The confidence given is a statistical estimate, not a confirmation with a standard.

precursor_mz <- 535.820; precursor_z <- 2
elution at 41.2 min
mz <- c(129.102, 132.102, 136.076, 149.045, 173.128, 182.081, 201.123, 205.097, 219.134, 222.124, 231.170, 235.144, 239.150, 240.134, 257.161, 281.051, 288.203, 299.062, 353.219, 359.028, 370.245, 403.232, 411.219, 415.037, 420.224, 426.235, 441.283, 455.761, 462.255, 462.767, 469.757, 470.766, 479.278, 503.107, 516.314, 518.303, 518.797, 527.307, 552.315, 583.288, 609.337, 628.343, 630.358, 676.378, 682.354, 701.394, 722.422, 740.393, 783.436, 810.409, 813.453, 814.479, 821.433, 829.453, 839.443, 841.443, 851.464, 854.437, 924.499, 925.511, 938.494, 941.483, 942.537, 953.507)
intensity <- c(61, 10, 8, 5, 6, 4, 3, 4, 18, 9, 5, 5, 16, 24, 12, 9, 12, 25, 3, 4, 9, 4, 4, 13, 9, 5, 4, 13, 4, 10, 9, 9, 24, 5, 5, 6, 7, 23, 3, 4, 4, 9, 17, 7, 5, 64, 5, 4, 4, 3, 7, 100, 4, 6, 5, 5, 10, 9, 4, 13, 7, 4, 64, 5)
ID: KQIANIDRI
Certainty: very strong
Other candidates: nothing close
Modifications: none
Formula: C46H83N15O14
Theoretical neutral mass: 1069.6244 Da
Intensity explained: 51%
Cleavages seen: 8 of 8
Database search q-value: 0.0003
Protein match: Zinc finger MYND domain-containing protein 11 (ZMYND11, Q15326)
Measured neutral mass: 1069.625 Da
Annotated peaks:
132.10: y(1)
239.15: b(2)-H2O
240.13: b(2)-NH3
257.16: b(2)
288.20: y(2)
353.22: b(3)-NH3
370.25: b(3)
403.23: y(3)
441.28: b(4)
462.77: y(8)-H2O++
516.31: y(4)
527.31: prec-NH3++
630.36: y(5)
701.39: y(6)
783.44: b(7)
814.48: y(7)
925.51: y(8)-NH3
942.54: y(8)
Likely interfering peptide: KQYAGKYVL/2 at m/z 535.31, with y(2) 231.17, b(3) 420.22, b(6) 676.38, y(7) 813.45, b(7) 839.44

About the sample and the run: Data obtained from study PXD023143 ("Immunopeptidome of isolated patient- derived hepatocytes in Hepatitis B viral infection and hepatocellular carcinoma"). Material from Homo sapiens was analysed. Experimental condition: extract: HLA-I bound peptides (immunoprecipitation). The peptides under study were measured in the absence of a protease digestion step. Instrument and fragmentation method: Orbitrap Fusion Lumos, HCD.